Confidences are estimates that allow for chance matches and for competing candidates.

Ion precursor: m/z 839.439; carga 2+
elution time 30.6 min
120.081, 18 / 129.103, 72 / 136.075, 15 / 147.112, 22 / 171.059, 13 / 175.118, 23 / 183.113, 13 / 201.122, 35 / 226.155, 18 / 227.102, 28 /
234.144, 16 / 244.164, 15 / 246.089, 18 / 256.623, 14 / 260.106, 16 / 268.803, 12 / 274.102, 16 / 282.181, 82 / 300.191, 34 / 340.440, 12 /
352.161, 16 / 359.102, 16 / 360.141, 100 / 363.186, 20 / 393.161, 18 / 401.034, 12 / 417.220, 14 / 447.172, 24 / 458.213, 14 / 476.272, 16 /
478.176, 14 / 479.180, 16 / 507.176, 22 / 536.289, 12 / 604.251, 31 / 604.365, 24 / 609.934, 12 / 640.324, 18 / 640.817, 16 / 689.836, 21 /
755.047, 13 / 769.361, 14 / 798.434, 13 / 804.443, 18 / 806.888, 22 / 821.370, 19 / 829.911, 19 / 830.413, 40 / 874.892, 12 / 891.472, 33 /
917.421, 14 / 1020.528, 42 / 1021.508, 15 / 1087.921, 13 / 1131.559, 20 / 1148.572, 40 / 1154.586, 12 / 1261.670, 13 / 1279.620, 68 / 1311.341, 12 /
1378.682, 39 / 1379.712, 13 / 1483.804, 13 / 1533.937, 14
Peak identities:
  147.11 y1
  363.19 y3
  476.27 y4
  604.37 y5
  804.44 y7
  891.47 y8
  1020.53 y9
  1148.57 y10
  1279.62 y11
  1378.68 y12
  689.84 y12^2
  201.12 b2
  300.19 b3
  129.10 y1-18
  1131.56 y10-17
  183.11 b2-18
  282.18 b3-18
Sequence: ISVVMQESAEKLSEK - very high, 99%
Molecular formula: C71H124N18O26S | Cleavages seen: 11 of 14

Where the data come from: Experimental condition: run type: standard. The spectra were recorded with HCD fragmentation. No biological sample was used; the peptides were synthesised.